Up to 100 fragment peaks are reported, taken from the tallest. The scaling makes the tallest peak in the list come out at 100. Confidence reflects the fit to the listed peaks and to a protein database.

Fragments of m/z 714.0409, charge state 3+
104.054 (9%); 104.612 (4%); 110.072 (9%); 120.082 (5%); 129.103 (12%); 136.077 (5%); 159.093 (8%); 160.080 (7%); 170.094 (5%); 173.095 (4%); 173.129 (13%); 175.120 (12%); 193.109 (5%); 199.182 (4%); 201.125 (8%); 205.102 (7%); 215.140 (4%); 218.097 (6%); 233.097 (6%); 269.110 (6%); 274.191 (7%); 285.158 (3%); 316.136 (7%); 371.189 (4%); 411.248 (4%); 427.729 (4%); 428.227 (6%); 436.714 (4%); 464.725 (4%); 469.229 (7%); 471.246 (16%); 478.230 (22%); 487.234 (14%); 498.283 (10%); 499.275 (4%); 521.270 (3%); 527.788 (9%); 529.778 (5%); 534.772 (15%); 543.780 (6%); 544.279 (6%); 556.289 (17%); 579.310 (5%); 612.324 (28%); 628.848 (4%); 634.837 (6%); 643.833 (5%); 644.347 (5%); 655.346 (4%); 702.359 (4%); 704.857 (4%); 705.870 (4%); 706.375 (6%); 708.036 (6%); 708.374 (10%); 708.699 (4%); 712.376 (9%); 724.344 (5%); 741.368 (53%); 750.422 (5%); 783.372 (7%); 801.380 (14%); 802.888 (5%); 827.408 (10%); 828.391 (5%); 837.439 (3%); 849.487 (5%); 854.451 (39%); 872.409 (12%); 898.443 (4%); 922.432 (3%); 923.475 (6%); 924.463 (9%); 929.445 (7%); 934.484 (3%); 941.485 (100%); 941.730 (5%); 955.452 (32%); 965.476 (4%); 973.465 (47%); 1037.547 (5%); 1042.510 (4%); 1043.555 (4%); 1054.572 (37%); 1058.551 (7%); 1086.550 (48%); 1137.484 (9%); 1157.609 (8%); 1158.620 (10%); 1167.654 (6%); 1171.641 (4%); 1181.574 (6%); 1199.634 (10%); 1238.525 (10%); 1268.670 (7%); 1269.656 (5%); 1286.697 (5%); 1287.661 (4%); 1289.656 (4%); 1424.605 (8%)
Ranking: {"EADRLTDATLLSLENSHVR": "99%"}
Chemical formula: C89H150N28O33 | Precursor mass error: +4.1 ppm | Intensity explained: 66% | Order not shown by the fragments: E1-D7
Peak annotations: imm(H) (110.072), a2 (173.095), int. LS-CO (173.129), y1 (175.120), int. LS (201.125), int. LT (215.140), y2 (274.191), y6++ (371.189), y3 (411.248), y7++ (427.729), b8++ (436.714), y8++ (471.246), b9-H2O++ (478.230), b9++ (487.234), y4 (498.283), y9++ (527.788), b10-H2O++ (534.772), b10++ (543.780), b10++ isotope (544.279), y5 (612.324), b12-H2O++ (634.837), b12++ (643.833), precursor-H2O+++ (708.036), precursor-NH3+++ (708.374), y6-NH3 (724.344), y6 (741.368), b7-H2O (783.372), b7 (801.380), y7 (854.451), b8 (872.409), y8-H2O (923.475), y8-NH3 (924.463), y8 (941.485), b9-H2O (955.452), b9 (973.465), y9-NH3 (1037.547), y9 (1054.572), a10 (1058.551), b10 (1086.550), y10 (1167.654), a11 (1171.641), b11 (1199.634)

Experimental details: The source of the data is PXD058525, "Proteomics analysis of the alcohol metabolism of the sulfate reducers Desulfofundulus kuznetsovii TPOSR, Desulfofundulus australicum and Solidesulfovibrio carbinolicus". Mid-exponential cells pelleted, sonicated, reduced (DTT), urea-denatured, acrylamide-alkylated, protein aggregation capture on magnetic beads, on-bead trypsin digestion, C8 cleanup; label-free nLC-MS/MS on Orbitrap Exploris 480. Conditions of this sample: material: cells; genotype: wild type; treatment: electron donor: ethanol; dose: 20 mM; medium: sulfate basal medium with cobalt and vitamin B12; time: mid-exponential phase. Proteins were cut into peptides with trypsin. The peptide ions were fragmented by HCD; the mass spectrometer was Orbitrap Exploris 480.